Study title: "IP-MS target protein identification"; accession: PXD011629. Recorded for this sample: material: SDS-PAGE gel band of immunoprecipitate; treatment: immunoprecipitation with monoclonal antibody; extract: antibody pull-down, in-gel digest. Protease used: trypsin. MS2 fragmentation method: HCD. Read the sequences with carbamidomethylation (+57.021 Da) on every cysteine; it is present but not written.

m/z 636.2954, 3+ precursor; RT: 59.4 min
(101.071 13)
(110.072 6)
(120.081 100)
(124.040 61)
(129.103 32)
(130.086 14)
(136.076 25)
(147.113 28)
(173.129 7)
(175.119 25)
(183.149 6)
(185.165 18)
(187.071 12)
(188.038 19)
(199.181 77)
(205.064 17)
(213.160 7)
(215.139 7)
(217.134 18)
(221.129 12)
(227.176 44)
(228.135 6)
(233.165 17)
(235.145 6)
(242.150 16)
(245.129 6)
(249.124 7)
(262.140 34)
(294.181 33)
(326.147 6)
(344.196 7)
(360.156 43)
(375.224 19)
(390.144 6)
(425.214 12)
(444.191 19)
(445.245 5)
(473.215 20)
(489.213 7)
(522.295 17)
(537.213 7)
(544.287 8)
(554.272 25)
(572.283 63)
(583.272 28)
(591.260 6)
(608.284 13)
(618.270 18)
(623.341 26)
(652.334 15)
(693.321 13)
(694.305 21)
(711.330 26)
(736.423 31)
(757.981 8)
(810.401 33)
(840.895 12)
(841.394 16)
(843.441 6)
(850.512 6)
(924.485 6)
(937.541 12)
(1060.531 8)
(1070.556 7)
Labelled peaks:
imm. Q 101.071
imm. F 120.081
y1-H2O 129.103
y1-NH3 130.086
y1 147.113
b2 205.064
y2 294.181
internal PFD 360.156
y5 583.272
y6-H2O 693.321
y6-NH3 694.305
y6 711.330
y7 810.401
y9 1070.556
Putative peptide: GM[+15.9949]PFDLCFLVQSSDFK
Probability correct: 90%
Competing matches: n/a
Modifications: oxidation on M2 | Elemental formula: C86H127N19O26S2 | Theoretical neutral mass: 1905.8641 Da | Precursor mass error: +0.1 ppm | Intensity explained: 33% | Cleavages seen: 7 of 15 | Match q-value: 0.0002 | Order not fixed by the main ion series: G1-M2, P3-C7, F8-L9, S12-D14
Probably co-isolated: LLLQGEADQSLLTFIDK [z=3] - b2 227.176, y2 262.140, y3 375.224, y4 522.295, y5 623.341, y6 736.423